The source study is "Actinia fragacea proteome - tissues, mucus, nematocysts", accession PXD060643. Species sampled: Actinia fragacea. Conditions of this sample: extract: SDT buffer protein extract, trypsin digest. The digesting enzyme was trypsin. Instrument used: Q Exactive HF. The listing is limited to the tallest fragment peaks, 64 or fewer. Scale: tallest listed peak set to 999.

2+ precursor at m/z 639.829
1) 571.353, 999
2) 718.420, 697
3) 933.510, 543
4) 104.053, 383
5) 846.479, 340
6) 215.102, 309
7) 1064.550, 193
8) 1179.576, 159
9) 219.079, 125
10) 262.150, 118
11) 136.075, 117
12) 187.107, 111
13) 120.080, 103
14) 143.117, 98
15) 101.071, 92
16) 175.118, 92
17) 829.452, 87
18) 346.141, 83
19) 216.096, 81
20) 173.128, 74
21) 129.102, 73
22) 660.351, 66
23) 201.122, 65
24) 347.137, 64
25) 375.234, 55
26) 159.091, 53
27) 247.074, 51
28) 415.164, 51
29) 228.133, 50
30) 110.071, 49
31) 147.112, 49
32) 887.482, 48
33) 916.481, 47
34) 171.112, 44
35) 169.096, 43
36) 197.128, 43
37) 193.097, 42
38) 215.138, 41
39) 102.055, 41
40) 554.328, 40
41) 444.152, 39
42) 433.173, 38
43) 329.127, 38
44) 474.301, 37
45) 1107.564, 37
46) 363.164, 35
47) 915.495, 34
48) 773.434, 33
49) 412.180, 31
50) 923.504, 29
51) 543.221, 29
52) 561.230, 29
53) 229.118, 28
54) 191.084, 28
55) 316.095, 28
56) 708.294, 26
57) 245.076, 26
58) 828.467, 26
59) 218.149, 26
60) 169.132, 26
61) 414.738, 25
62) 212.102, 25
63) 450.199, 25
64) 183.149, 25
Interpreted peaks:
| m/z | ion |
|---|---|
| 175.118 | y1 +R |
| 262.150 | y2 +S |
| 375.234 | y3 +I |
| 474.301 | y4 +V |
| 571.353 | y5 +P |
| 718.420 | y6 +F |
| 846.479 | y7 +Q |
| 1064.550 | y9 +M(+15.99)A |
| 1179.576 | y10 +D |
| 215.102 | b2 +VD |
| 433.173 | b4 +M(+15.99)A |
| 561.230 | b5 +Q |
| 708.294 | b6 +F |
| 554.328 | y5-NH3 |
| 828.467 | y7-H2O |
| 829.452 | y7-NH3 |
| 414.738 | y7-H2O 2+ |
| 415.164 | b4-H2O |
| 543.221 | b5-H2O |
| 187.107 | a2 |
| 169.132 | internal-PV-CO |
| 173.128 | internal-IS-CO |
| 191.084 | internal-M(+15.99)A-CO |
| 197.128 | internal-PV |
| 201.122 | internal-IS |
| 219.079 | internal-M(+15.99)A |
| 347.137 | internal-M(+15.99)AQ |
| 101.071 | Q immonium |
| 104.053 | M immonium |
| 120.080 | F immonium |
Top hit: VDM(+15.99)AQFPVISR
ID confidence: confident
Molecular formula: C56H91N15O17S
Calculated monoisotopic mass: 1277.6438 Da
Intensity explained: 68%
Backbone bonds with an ion: 9 of 10
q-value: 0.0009
Source protein: Maleylacetoacetate isomerase-like (LOC116296398, A0A6P8I5L9)
Position in protein: 178-188
Residues the ladder does not order: M3-A4